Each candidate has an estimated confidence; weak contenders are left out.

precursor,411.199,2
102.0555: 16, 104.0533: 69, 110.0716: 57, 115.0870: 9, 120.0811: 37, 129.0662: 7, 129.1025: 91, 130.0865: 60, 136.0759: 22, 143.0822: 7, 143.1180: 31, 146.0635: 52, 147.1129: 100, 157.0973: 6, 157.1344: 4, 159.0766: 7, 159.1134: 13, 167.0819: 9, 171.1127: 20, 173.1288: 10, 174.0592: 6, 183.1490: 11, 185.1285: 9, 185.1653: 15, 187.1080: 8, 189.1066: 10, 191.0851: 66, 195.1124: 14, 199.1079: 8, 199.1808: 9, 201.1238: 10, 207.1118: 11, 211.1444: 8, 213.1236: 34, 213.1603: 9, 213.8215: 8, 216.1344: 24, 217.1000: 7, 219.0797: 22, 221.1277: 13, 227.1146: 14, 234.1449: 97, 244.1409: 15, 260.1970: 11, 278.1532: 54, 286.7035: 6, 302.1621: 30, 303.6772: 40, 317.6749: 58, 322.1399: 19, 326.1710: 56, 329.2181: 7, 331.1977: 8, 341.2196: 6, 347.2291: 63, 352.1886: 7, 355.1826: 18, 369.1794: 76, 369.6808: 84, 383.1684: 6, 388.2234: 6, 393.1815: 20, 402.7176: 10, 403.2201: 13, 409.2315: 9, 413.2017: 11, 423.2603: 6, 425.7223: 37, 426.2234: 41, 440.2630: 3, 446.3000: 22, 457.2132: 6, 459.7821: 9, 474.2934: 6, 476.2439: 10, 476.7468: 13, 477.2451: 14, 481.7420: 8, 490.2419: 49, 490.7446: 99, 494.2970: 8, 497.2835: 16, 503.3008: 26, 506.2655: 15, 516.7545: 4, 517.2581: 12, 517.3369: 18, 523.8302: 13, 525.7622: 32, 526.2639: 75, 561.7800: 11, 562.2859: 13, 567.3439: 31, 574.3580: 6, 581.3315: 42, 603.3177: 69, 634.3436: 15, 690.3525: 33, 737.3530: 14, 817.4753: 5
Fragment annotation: 147.1129 -> y1; 129.1025 -> y1-H2O; 104.0533 -> imm M; 603.3177 -> y5; 191.0851 -> a2; 130.0865 -> y1-NH3; 326.1710 -> int(PLD); 278.1532 -> y2; 690.3525 -> y6; 302.1621 -> y5^2; 219.0797 -> b2; 393.1815 -> y3; 506.2655 -> y4; 413.2017 -> int(SPLD); 457.2132 -> int(PLDM)
Interpretation: MSPLDMK
ID confidence: 99%
Mods: none; Molecular formula: C34H60N8O11S2; Theoretical neutral mass: 820.3823 Da; Share of listed intensity explained: 29%; Source protein: Trafficking protein particle complex subunit 1 (Trappc1, Q5NCF2); Location: 52-58; Organism: Mus musculus; Order not fixed by the main ion series: none

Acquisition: The sample was taken from Mus musculus. Sample conditions: strain: C57BL/10J; extract: SDS lysate, MED FASP LysC and trypsin digest. The proteins had been digested by trypsin. Spectra were acquired by HCD fragmentation; the instrument was Q Exactive HF.